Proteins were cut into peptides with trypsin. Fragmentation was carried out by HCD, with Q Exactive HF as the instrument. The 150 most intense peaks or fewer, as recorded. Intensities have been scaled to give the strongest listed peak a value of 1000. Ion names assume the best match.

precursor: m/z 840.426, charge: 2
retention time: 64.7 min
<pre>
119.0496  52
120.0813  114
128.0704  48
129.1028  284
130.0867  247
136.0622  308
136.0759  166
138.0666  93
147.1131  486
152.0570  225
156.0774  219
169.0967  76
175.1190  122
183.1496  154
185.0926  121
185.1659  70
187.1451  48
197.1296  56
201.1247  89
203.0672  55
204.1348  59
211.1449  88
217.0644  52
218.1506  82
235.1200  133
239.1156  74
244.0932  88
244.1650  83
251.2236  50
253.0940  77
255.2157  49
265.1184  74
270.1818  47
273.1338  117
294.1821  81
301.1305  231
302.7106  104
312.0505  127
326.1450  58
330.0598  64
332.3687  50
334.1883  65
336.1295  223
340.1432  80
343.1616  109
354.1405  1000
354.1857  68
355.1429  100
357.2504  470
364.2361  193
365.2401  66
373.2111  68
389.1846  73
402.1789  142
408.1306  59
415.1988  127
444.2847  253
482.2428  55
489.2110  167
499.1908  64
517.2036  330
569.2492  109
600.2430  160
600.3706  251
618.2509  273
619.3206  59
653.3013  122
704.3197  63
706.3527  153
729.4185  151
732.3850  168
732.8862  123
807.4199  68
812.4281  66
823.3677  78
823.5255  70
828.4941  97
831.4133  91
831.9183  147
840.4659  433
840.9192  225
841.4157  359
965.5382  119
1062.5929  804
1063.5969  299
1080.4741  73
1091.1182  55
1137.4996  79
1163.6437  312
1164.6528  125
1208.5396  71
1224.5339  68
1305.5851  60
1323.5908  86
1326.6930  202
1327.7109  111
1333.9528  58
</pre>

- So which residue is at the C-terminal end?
  K (lysine).

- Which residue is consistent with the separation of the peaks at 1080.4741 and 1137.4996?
  It works out to 57.0255, which fits glycine (G) (residue mass 57.0215).

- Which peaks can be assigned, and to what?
  * 147.1131 = y1
* 357.2504 = y3
* 444.2847 = y4
* 600.3706 = y6
* 729.4185 = y7
* 828.4941 = y8
* 965.5382 = y9
* 1062.5929 = y10
* 1163.6437 = y11
* 1326.6930 = y12
* 732.3850 = y13++
* 354.1405 = b3
* 517.2036 = b4
* 618.2509 = b5
* 1080.4741 = b9
* 1137.4996 = b10
* 569.2492 = b10++
* 1323.5908 = b12
* 129.1028 = y1-H2O
* 130.0867 = y1-NH3
* 336.1295 = b3-H2O
* 499.1908 = b4-H2O
* 600.2430 = b5-H2O
* 1305.5851 = b12-H2O
* 653.3013 = b12-H2O++
* 326.1450 = a3
* 489.2110 = a4
* 831.4133 = prec-H2O++
* 831.9183 = prec-NH3++
* 183.1496 = PL-CO internal
* 185.0926 = SP internal
* 211.1449 = PL internal
* 235.1200 = PH internal
* 253.0940 = N[+0.9840]H internal
* 265.1184 = YT internal
* 273.1338 = HY-CO internal
* 301.1305 = HY internal
* 334.1883 = PHV internal
* 402.1789 = HYT internal
* 619.3206 = PHVEGV internal
* 136.0759 = Imm-Y
* 355.1429 = b3 isotope
* 732.8862 = y13++ isotope
* 1063.5969 = y10 isotope
* 1164.6528 = y11 isotope

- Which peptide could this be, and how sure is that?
  TN[+0.9840]HYTPHVEGVSPLK
Match probability: 98%

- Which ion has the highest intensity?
  m/z: 354.1405 | Ion: b3 | Description: the first 3 residues (TNH), charge 1+